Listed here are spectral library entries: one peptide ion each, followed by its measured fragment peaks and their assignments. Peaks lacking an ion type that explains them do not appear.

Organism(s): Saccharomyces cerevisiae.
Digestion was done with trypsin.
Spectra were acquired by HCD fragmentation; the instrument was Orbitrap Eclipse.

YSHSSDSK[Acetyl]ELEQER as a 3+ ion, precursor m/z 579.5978
175.120 59 y1
287.137 15 y2-17
388.162 21 b3
432.220 38 y3
475.194 17 b4
543.254 13 y4-18
561.264 100 y4
674.347 94 y5
677.254 36 b6
764.291 18 b7
785.381 33 y6-18
803.390 80 y6
934.391 16 b8
1063.435 19 b9
Match probability: 0.99